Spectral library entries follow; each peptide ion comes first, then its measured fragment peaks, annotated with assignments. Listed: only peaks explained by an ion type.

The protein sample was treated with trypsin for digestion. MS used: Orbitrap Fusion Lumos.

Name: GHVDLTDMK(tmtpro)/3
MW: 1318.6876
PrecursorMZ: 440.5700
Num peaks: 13
195.087 317 b2
217.082 55 internal TD
294.156 178 b3
305.215 173 intact tag
409.182 382 b4
451.320 999 y1
494.271 87 a5
522.266 211 b5
582.366 167 y2
605.304 51 b6-H2O
623.317 45 b6
697.387 99 y3
738.340 160 b7
P(correct): 99%

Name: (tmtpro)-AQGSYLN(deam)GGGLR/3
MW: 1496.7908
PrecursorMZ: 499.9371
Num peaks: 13
305.213 270 intact tag
376.251 337 b1
459.267 456 y5
504.311 152 b2
557.268 103 y6-NH3
561.332 241 b3
574.294 999 y6
630.354 348 b4-H2O
648.363 537 b4
687.375 293 y7
783.431 170 a5
811.427 239 b5
850.438 69 y8
P(correct): 99%